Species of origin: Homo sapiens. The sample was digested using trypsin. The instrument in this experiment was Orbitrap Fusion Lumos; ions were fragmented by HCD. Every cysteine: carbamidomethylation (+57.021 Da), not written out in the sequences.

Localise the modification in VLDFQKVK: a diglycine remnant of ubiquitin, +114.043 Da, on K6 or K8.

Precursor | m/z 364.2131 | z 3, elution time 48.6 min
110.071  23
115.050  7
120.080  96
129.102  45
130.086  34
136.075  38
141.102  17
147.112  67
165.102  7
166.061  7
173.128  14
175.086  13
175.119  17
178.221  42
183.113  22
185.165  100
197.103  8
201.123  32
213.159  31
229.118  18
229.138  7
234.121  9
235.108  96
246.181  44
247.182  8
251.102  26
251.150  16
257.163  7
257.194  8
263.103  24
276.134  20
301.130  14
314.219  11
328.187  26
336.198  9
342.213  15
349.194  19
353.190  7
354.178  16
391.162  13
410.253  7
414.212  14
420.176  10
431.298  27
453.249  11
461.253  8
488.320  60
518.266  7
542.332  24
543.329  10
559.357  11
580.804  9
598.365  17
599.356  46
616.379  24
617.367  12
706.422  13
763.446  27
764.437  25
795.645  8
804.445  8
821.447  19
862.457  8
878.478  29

y1 at 147.112 and y2 at 246.181 can be explained by K6 but not by K8. VLDFQK[GG]VK, modified at K6.

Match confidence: 0.99
Peak labels:
120.080 imm. F
129.102 y1-H2O
130.086 y1-NH3
147.112 y1
185.165 a2
213.159 b2
246.181 y2
328.187 b3
391.162 DFQ internal
488.320 y3
598.365 y4-H2O
599.356 y4-NH3
616.379 y4
763.446 y5
878.478 y6